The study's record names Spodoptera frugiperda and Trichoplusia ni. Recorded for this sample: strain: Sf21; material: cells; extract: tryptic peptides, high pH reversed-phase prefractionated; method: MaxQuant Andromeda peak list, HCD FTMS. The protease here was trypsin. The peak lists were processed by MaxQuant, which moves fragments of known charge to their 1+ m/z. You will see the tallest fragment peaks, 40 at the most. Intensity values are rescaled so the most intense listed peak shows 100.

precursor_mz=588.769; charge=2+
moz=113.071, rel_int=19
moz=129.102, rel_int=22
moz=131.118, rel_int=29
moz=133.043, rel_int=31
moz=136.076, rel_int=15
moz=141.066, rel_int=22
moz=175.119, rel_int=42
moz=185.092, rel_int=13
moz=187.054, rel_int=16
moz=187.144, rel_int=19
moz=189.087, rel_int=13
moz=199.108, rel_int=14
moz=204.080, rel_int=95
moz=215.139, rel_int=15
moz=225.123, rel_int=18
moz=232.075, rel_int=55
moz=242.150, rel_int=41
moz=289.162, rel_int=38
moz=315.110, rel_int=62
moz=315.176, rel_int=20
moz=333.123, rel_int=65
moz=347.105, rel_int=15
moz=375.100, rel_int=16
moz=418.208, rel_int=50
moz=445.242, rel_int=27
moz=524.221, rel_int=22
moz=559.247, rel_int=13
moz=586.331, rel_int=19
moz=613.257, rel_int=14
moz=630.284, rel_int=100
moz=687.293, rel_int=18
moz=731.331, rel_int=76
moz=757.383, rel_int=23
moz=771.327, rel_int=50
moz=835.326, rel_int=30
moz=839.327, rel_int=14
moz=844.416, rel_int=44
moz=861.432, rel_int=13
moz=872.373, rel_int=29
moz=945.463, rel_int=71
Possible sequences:
#1 C(+57.02)ATITPDENR 99%
Mods: carbamidomethylation on C1
Share of listed intensity explained: 60%
Bond coverage: 7 of 9
Neutral mass: 1175.523 Da
Order taken from the database: C1-A2, P6-D7
Peak identities: 133.04 is a1 | 175.12 is y1 | 187.14 is TI-CO internal | 199.11 is TP internal | 204.08 is a2 | 215.14 is TI internal | 232.08 is b2 | 289.16 is y2 | 315.11 is b3-H2O | 333.12 is b3 | 418.21 is y3 | 613.26 is y5-NH3 | 630.28 is y5 | 731.33 is y6 | 844.42 is y7 | 945.46 is y8